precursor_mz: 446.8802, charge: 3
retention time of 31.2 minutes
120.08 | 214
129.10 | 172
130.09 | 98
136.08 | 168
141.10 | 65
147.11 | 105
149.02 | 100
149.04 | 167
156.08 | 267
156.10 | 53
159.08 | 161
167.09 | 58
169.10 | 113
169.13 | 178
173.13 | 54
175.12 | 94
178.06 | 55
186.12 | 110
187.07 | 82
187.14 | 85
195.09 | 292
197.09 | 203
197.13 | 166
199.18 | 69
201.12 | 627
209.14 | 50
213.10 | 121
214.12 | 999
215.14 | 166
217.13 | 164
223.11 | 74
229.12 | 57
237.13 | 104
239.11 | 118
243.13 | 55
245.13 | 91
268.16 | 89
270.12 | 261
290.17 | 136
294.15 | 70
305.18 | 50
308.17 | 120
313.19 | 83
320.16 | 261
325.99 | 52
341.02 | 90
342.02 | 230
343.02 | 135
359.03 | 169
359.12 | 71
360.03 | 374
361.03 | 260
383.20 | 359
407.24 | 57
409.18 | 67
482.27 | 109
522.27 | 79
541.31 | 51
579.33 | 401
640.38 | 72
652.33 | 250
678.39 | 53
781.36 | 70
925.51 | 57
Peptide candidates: {"LGHVDQMTHPFG": "likely, 80%"}
Measured neutral mass: 1337.619 Da
Annotated peaks: y3 = 320.16, imm F = 120.08, b3-H2O = 290.17, b3 = 308.17, b5 = 522.27, y2 = 223.11, b7 = 781.36, y7^2 = 409.18, b4 = 407.24

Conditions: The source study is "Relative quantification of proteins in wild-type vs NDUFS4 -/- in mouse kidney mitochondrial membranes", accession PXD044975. The biological material was derived from Mus musculus. Recorded for this sample: material: kidney mitochondrial membranes; genotype: wild type; health: healthy; time: age 4-5 weeks. The proteins had been digested by trypsin. The mass spectrometer used was Q Exactive HF, with HCD as the fragmentation method.